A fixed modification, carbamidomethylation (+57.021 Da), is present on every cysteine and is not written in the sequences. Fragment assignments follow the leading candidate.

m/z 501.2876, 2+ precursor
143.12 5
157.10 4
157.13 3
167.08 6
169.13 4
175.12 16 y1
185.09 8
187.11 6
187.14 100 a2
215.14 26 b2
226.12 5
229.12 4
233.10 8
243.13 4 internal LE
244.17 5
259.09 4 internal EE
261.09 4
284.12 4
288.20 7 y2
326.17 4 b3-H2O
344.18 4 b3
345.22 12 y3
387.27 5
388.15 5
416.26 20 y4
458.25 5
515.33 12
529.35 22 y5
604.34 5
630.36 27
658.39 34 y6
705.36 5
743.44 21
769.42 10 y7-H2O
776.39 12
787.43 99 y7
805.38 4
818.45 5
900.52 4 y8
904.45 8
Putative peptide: TLEELAGIR 99%
Modifications: none
Elemental formula: C43H76N12O15
Monoisotopic mass: 1000.5553 Da
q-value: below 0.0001
Order taken from the database: none
Probable co-eluting peptide: EMLDQVLR, charge 2, m/z 502.27; its peaks: b2 261.09, y3 387.27, y4 515.33, y5 630.36, y6 743.44

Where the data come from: The sample originates from Moorella thermoacetica ATCC 39073. Recorded for this sample: strain: ATCC 39073. Digestion of the proteins employed trypsin. Tandem mass spectra were obtained on Orbitrap Fusion Lumos by means of HCD fragmentation.